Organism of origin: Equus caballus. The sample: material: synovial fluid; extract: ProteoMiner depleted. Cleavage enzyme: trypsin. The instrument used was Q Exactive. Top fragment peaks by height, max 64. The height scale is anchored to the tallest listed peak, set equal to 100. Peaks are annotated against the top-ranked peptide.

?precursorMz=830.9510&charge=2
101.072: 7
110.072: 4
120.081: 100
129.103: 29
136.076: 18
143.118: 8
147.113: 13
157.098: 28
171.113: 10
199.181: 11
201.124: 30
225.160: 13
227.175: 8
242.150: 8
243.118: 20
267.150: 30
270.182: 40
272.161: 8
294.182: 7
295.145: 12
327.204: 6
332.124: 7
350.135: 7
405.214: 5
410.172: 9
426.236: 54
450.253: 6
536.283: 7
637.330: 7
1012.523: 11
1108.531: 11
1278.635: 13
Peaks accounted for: 147.113: y(1) | 294.182: y(2) | 536.283: y(4) | 637.330: y(5) | 1108.531: y(9) | 1278.635: y(11) | 157.098: b(2) | 270.182: b(3) | 405.214: y(3)-NH3 | 129.103: a(2) | 143.118: LG-CO internal | 171.113: LG internal | 199.181: LL-CO internal | 227.175: LL internal | 242.150: LQ internal | 101.072: imm Q | 120.081: imm F
Assignment: GVLLGIDDLQTNQFK
Confidence: very strong, 99%
Monoisotopic mass: 1659.8832 Da | Mass error: +2.6 ppm | Intensity explained: 57% | Backbone bonds with an ion: 8 of 14 | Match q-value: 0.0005